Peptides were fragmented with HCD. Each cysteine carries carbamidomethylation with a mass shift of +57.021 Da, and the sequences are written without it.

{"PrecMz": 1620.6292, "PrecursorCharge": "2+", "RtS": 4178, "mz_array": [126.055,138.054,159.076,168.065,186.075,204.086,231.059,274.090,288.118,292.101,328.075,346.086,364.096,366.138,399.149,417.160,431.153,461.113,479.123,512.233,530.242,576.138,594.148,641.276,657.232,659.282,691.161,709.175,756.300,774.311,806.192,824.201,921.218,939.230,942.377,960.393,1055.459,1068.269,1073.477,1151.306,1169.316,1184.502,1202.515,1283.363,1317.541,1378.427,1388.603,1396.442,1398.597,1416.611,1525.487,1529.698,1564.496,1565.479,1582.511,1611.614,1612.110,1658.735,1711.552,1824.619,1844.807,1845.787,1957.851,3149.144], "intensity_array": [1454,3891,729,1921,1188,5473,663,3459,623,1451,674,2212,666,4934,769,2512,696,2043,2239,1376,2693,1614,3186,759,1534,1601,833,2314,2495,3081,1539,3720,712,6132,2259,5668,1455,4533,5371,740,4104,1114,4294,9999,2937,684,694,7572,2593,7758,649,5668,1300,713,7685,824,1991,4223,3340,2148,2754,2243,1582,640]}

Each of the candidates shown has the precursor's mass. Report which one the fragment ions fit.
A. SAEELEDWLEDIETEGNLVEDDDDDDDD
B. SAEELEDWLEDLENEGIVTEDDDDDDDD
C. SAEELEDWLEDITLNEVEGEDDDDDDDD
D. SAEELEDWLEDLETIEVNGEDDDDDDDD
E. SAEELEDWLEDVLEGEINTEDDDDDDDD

The answer is E.

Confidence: 0.99
What each peak is:
- 159.076: b2
- 231.059: y2-H2O
- 288.118: b3
- 346.086: y3-H2O
- 364.096: y3
- 399.149: b4-H2O
- 417.160: b4
- 431.153: EDW internal
- 461.113: y4-H2O
- 479.123: y4
- 512.233: b5-H2O
- 530.242: b5
- 576.138: y5-H2O
- 594.148: y5
- 641.276: b6-H2O
- 659.282: b6
- 691.161: y6-H2O
- 709.175: y6
- 756.300: b7-H2O
- 774.311: b7
- 806.192: y7-H2O
- 824.201: y7
- 921.218: y8-H2O
- 939.230: y8
- 942.377: b8-H2O
- 960.393: b8
- 1055.459: b9-H2O
- 1068.269: y9
- 1073.477: b9
- 1151.306: y10-H2O
- 1169.316: y10
- 1184.502: b10-H2O
- 1202.515: b10
- 1283.363: y11
- 1317.541: b11
- 1378.427: y12-H2O
- 1396.442: y12
- 1398.597: b12-H2O
- 1416.611: b12
- 1525.487: y13
- 1529.698: b13
- 1564.496: y14-H2O
- 1565.479: y14-NH3
- 1582.511: y14
- 1611.614: p-H2O(2+)
- 1612.110: p-NH3(2+)
- 1658.735: b14
- 1711.552: y15
- 1824.619: y16
- 1844.807: b16